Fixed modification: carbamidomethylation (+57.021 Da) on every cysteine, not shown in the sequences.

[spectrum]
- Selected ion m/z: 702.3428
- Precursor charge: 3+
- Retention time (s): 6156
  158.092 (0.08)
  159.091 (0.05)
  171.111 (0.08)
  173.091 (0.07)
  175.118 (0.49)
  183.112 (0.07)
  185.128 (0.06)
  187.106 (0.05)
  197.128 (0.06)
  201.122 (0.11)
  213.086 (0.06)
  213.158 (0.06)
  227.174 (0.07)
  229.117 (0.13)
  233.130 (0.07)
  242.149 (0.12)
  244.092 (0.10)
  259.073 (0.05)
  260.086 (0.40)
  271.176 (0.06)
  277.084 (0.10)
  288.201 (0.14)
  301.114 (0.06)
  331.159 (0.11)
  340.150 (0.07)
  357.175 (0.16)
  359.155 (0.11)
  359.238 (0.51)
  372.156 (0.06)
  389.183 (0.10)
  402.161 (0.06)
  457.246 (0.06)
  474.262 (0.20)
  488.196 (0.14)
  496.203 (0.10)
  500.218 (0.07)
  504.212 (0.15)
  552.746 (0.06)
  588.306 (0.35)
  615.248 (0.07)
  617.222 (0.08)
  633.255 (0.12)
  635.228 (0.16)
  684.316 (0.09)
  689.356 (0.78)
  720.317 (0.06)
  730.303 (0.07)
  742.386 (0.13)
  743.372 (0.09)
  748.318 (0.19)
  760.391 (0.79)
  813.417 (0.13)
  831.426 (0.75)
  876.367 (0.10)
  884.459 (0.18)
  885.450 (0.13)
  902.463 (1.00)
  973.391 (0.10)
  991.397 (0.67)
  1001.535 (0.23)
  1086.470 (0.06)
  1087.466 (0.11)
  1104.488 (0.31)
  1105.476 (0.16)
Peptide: SGDVEM(ox)LQDLVAAATNDALR - 0.99
Chemical formula: C86H145N25O34S | Theoretical neutral mass: 2104.0106 Da | Mass error: -1.9 ppm | Intensity explained: 87% | Bonds covered: 17 of 19 | Protein: Nucleoid-associated protein NITMOv2_0205 (ybaB, A0A0K2G6T8) | Observed mass: 2104.007 Da | Stretches of unproven order: S1-D3
Peak labels: 158.092 [y(1)-NH3]; 171.111 [internal VA]; 173.091 [internal AT]; 175.118 [y(1)]; 185.128 [internal AL]; 201.122 [internal VE-CO]; 213.158 [internal LV]; 229.117 [internal VE]; 242.149 [internal LQ]; 244.092 [internal QD]; 259.073 [internal EM(ox)-H2O]; 260.086 [b(3)]; 271.176 [y(2)-NH3]; 277.084 [internal EM(ox)]; 288.201 [y(2)]; 301.114 [internal NDA]; 331.159 [a(4)]; 357.175 [internal LQD]; 359.155 [b(4)]; 359.238 [y(3)]; 389.183 [internal M(ox)LQ]; 402.161 [internal ATND]; 474.262 [y(4)]; 488.196 [b(5)]; 504.212 [internal M(ox)LQD]; 588.306 [y(5)]; 617.222 [b(6)-H2O]; 635.228 [b(6)]; 684.316 [b(7)-CH4SO]; 689.356 [y(6)]; 720.317 [a(7)]; 730.303 [b(7)-H2O]; 742.386 [y(7)-H2O]; 748.318 [b(7)]; 760.391 [y(7)]; 813.417 [y(8)-H2O]; 831.426 [y(8)]; 876.367 [b(8)]; 884.459 [y(9)-H2O]; 902.463 [y(9)]; 973.391 [b(9)-H2O]; 991.397 [b(9)]; 1001.535 [y(10)]; 1086.470 [b(10)-H2O]; 1104.488 [b(10)]

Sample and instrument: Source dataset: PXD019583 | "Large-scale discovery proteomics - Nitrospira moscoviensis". Sample: Nitrospira moscoviensis. The enzyme used for digestion was trypsin. Acquired on Q Exactive.